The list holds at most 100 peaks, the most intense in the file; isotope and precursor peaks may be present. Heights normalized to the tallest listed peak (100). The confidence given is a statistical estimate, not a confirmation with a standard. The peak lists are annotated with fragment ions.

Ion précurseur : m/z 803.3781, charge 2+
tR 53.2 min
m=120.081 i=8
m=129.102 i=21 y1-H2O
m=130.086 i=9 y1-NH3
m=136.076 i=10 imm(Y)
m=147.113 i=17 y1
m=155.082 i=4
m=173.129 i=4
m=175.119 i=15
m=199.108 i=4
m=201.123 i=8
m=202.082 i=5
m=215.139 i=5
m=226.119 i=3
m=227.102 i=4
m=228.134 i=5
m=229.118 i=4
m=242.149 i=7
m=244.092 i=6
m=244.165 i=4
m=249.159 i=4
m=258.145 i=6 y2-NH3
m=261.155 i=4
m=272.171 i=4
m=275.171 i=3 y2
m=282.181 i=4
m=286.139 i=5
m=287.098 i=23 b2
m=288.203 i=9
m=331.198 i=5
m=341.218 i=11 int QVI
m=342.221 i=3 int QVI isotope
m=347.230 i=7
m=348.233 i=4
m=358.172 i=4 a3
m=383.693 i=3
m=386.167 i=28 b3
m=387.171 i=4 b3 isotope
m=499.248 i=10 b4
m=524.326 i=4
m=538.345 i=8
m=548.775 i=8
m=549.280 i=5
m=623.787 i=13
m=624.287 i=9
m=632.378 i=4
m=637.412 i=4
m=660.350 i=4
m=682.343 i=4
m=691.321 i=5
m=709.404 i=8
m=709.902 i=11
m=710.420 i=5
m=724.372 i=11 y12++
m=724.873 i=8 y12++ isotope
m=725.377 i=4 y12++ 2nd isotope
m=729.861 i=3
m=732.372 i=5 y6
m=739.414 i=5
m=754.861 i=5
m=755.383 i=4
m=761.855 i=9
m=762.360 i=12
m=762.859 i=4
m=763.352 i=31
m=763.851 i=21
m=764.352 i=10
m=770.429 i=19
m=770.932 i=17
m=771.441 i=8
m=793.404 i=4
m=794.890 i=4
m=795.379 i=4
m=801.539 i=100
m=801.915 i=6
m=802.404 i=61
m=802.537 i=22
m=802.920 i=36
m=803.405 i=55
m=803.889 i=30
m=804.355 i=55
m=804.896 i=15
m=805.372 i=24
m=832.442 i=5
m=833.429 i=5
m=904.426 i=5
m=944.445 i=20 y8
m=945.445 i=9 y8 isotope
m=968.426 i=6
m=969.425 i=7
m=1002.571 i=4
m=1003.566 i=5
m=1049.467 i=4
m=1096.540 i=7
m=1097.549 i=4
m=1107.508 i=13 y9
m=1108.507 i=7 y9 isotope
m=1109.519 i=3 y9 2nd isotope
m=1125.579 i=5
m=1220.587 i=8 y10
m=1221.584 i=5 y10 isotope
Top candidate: (carb)-DQVIYPDGREDQK (confidence 0.85)
Mods: carbamylation on the N-terminus | Precursor error: -0.9 ppm | Intensity explained: 22% | Bonds covered: 8 of 12 | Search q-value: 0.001 | From protein: ATP-binding cassette sub-family D member 3 (ABCD3, P28288) | Residues: 521-533 | Protein's organism: Homo sapiens | Precursor neutral mass: 1604.742 Da

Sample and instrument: Taxonomy: Homo sapiens. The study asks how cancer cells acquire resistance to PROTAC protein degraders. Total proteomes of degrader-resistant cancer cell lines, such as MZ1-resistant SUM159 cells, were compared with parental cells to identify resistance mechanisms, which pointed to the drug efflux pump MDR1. Conditions of this sample: strain: SUM159; material: cancer cells; resistance: MZ1-resistant; extract: total proteome. Protease: trypsin. Fragmentation method: HCD.